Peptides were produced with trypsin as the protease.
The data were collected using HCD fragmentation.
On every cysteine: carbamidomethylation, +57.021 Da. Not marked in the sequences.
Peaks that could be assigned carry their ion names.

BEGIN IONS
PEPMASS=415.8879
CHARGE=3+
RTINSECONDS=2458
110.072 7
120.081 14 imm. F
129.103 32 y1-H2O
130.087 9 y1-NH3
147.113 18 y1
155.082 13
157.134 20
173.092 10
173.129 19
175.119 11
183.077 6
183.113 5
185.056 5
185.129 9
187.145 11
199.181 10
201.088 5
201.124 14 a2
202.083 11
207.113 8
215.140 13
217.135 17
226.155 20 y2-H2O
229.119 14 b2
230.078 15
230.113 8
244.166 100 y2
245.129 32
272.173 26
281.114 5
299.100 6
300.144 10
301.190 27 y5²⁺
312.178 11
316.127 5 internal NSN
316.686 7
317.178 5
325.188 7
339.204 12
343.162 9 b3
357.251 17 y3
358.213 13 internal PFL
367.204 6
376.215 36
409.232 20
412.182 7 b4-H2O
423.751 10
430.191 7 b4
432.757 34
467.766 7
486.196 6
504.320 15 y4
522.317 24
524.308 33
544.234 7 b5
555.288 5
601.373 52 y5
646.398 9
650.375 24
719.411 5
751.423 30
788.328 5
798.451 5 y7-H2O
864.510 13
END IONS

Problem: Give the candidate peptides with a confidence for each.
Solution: IDNSNTPFLPK
Confidence: 99%

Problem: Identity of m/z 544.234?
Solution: Peak at m/z 544.234, assigned b5: the first 5 residues (IDNSN), charge 1+.